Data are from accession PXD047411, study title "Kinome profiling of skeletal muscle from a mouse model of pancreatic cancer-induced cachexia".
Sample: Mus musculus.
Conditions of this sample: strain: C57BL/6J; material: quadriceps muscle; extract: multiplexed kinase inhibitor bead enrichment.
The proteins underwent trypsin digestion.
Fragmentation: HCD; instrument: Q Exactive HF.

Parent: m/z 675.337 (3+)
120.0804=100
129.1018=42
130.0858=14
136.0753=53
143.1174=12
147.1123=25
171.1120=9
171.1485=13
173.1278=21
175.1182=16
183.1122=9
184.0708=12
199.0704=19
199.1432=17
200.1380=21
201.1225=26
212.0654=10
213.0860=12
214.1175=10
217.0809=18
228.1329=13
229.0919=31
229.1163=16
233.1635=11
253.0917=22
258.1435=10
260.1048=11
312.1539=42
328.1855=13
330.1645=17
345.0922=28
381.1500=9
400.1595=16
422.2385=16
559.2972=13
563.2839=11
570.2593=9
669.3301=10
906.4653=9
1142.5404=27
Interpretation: NNVDLVNIGSTDIVDGNHK [probable, 90%]
Modified residues: none | Elemental formula: C84H138N26O32 | Matched intensity: 21% | Cleavages seen: 5 of 18 | Protein's organism: Mus musculus | Observed mass: 2022.989 Da | Residues whose order the peaks leave open: V3-I8, G9-I13, D15-H18
Peak assignments: 129.1018 (y1-H2O); 130.0858 (y1-NH3); 147.1123 (y1); 212.0654 (b2-NH3); 229.0919 (b2); 570.2593 (y5); 669.3301 (y6); 1142.5404 (y11)